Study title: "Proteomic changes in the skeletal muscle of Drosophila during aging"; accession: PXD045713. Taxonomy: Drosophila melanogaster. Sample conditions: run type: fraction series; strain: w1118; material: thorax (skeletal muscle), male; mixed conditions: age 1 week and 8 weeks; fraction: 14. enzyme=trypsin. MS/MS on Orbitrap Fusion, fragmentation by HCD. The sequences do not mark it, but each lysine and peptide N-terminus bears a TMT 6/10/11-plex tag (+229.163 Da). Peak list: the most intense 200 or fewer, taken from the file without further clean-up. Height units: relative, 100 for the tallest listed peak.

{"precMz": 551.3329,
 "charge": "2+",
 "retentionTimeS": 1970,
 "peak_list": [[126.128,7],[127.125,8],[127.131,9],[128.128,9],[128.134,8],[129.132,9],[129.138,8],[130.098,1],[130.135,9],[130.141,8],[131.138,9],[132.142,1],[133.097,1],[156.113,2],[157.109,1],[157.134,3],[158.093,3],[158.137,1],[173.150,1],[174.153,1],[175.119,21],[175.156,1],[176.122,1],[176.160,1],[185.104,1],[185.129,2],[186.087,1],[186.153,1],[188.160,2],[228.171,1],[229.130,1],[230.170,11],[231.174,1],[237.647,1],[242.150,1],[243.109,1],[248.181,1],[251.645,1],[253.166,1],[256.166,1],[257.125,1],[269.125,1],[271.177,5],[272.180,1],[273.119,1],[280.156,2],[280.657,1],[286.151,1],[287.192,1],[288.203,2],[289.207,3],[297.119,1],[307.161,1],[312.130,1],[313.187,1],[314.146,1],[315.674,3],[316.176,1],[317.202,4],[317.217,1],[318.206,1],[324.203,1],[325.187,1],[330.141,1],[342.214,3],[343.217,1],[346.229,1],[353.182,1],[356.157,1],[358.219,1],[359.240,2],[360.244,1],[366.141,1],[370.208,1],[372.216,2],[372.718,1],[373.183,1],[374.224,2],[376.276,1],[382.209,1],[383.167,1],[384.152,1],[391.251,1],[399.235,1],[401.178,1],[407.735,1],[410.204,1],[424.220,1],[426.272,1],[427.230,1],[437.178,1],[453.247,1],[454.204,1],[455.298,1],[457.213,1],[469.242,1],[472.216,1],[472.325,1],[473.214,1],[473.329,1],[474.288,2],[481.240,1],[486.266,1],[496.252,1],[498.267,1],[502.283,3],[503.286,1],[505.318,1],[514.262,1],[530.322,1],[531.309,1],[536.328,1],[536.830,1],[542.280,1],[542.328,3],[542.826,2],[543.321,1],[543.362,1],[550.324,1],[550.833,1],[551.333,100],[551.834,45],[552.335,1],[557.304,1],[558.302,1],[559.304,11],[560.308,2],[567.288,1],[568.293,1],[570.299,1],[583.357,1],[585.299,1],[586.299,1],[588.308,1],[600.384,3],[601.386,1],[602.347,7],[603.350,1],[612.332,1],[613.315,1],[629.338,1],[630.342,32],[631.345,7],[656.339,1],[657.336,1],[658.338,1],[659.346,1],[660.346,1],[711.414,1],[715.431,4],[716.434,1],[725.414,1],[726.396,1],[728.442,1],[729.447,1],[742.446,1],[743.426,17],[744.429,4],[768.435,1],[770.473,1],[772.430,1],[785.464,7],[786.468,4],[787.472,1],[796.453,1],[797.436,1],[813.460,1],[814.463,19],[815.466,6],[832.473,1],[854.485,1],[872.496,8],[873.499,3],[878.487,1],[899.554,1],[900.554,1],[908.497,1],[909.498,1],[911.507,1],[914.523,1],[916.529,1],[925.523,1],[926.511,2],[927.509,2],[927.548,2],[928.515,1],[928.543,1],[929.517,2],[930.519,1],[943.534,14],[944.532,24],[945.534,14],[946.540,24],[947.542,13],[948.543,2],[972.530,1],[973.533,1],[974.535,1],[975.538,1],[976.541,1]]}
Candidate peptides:
  SGQGAIAIR [confident, 99%]
PTMs: only the fixed ones
Calculated monoisotopic mass: 1100.6505 Da
Mass error: +0.7 ppm
Backbone bonds with an ion: 8 of 8
Source protein: Kinesin heavy chain (Khc, P17210)
Location: 948-956
Species: Drosophila melanogaster
Precursor neutral mass: 1100.651 Da
Residues the ladder does not order: none
Peak assignments: 126.128 tag reporter | 127.125 tag reporter | 127.131 tag reporter | 128.128 tag reporter | 128.134 tag reporter | 129.132 tag reporter | 129.138 tag reporter | 130.135 tag reporter | 130.141 tag reporter | 131.138 tag reporter | 132.142 tag reporter iso1 | 157.109 y1-H2O | 157.134 int AI-CO | 158.093 y1-NH3 | 158.137 int AI-CO iso1 | 175.119 y1 | 176.122 y1 iso1 | 185.129 int AI | 186.087 int GQ | 230.170 tag ion | 231.174 tag ion iso1 | 242.150 int GAI | 243.109 int GQG | 256.166 int AIA | 257.125 int QGA | 271.177 y2-NH3 | 272.180 y2-NH3 iso1 | 288.203 y2 | 289.207 a1 | 313.187 int GAIA | 314.146 int GQGA | 317.202 b1 | 318.206 b1 iso1 | 342.214 y3-NH3 | 343.217 y3-NH3 iso1 | 346.229 a2 | 359.240 y3 | 360.244 y3 iso1 | 370.208 int QGAI | 374.224 b2 | 455.298 y4-NH3 | 472.325 y4 | 473.329 y4 iso1 | 474.288 a3 | 502.283 b3 | 503.286 b3 iso1 | 531.309 a4 | 542.280 b4-NH3 | 542.328 prec-H2O++ | 542.826 prec-H2O++ iso1 | 543.362 y5 | 551.333 prec++ | 551.834 prec++ iso1 | 552.335 prec++ iso2 | 559.304 b4 | 560.308 b4 iso1 | 583.357 y6-NH3 | 600.384 y6 | 601.386 y6 iso1 | 602.347 a5 | 603.350 a5 iso1 | 612.332 b5-H2O | 613.315 b5-NH3 | 630.342 b5 | 631.345 b5 iso1 | 711.414 y7-NH3 | 715.431 a6 | 716.434 a6 iso1 | 725.414 b6-H2O | 726.396 b6-NH3 | 728.442 y7 | 729.447 y7 iso1 | 743.426 b6 | 744.429 b6 iso1 | 768.435 y8-NH3 | 785.464 y8 | 786.468 a7 | 787.472 a7 iso1 | 796.453 b7-H2O | 797.436 b7-NH3 | 814.463 b7 | 815.466 b7 iso1 | 899.554 a8 | 900.554 a8 iso1 | 927.548 b8